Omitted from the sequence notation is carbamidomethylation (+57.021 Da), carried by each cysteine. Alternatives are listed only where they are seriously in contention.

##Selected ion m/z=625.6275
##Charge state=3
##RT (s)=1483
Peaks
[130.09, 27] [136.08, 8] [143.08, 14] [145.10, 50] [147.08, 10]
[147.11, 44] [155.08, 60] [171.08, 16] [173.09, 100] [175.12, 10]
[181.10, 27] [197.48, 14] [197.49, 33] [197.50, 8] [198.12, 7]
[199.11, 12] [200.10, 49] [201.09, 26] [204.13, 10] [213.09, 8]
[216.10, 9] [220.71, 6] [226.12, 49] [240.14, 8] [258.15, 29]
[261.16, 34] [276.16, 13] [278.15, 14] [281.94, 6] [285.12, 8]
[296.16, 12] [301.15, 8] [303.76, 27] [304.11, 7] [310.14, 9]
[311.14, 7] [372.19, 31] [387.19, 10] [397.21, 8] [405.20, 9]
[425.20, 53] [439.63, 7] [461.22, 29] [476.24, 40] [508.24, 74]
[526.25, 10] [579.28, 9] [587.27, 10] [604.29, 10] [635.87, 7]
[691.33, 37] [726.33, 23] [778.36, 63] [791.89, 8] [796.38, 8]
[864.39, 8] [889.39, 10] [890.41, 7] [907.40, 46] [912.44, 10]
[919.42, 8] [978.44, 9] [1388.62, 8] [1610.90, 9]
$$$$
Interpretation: ATAQPPTETAESSQAEEK - almost certain
Modified residues: none
Precursor error: +3.5 ppm
Share of listed intensity explained: 66%
Bonds covered: 12 of 17
Protein match: Neuromodulin (GAP43, A0A5F5PTB2)
Ion assignments:
173.09 → b2
778.36 → y7
155.08 → b2-18
425.20 → internal-PPTE
145.10 → a2
200.10 → internal-AQ
226.12 → b3-18
907.40 → y8
147.11 → y1
476.24 → y4
691.33 → y6
372.19 → b4
258.15 → y2-18
181.10 → internal-PT-18
130.09 → y1-17
201.09 → internal-AE
278.15 → internal-PPT-18
276.16 → y2
296.16 → internal-PPT
199.11 → internal-PT
387.19 → y3-18
889.39 → y8-18
526.25 → internal-PPTET
604.29 → y5
587.27 → y5-17
405.20 → y3
978.44 → y9
216.10 → internal-SQ
301.15 → internal-TAQ
796.38 → b8
1388.62 → y13-18
304.11 → internal-ESS

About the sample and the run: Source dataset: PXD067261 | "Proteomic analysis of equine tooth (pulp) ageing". Sample species: Equus caballus. Conditions of this sample: material: dental pulp of cheek tooth; extract: guanidine hydrochloride extract. Protease for the digest: trypsin. Which instrument? Q Exactive HF.